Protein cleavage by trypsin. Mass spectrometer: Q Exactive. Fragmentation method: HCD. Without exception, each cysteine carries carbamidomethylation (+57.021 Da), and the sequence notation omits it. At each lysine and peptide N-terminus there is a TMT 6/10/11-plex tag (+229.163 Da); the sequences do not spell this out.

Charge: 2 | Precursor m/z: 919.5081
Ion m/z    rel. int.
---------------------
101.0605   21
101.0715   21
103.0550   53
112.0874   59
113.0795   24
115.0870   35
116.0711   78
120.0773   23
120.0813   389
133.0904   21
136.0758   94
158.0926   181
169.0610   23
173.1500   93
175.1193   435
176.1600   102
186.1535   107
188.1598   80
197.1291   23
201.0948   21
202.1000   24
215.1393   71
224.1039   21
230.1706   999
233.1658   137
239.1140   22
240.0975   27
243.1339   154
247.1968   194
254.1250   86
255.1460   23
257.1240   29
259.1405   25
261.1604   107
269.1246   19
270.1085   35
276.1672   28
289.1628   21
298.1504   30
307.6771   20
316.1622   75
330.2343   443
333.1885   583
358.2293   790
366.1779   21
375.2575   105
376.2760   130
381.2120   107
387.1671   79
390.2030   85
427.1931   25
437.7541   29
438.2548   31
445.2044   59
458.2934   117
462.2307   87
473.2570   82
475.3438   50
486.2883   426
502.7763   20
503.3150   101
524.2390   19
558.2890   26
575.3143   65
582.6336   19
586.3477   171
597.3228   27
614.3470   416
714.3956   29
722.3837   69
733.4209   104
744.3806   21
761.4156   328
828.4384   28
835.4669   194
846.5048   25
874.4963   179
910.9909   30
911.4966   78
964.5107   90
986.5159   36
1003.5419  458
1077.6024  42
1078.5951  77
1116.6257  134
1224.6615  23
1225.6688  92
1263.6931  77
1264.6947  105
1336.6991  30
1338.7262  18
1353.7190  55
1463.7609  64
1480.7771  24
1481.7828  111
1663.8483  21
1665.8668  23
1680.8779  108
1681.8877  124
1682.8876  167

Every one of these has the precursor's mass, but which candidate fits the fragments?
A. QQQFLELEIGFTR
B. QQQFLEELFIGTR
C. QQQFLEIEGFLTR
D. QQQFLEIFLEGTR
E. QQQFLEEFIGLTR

The answer is D, QQQFLEIFLEGTR. The b and y ion matches total 15 for A, 14 for B, 15 for C, 19 for D and 13 for E.

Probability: 99%
What each peak is:
101.0715 immonium Q
112.0874 immonium R-NH3
120.0813 immonium F
158.0926 y1-NH3
175.1193 y1
215.1393 internal LE-CO
230.1706 tag ion
233.1658 internal FL-CO
243.1339 internal LE
257.1240 internal QQ
259.1405 y2-NH3
261.1604 internal FL
276.1672 y2
316.1622 y3-NH3
330.2343 a1
333.1885 y3
358.2293 b1
390.2030 internal FLE
445.2044 y4-NH3
458.2934 a2
462.2307 y4
486.2883 b2
558.2890 y5-NH3
575.3143 y5
586.3477 a3
597.3228 b3-NH3
614.3470 b3
722.3837 y6
733.4209 a4
761.4156 b4
835.4669 y7
846.5048 a5
874.4963 b5
910.9909 precursor-NH3^2
964.5107 y8
986.5159 b6-NH3
1003.5419 b6
1077.6024 y9
1116.6257 b7
1224.6615 y10
1263.6931 b8
1264.6947 b8 M+1
1463.7609 y12-NH3
1480.7771 y12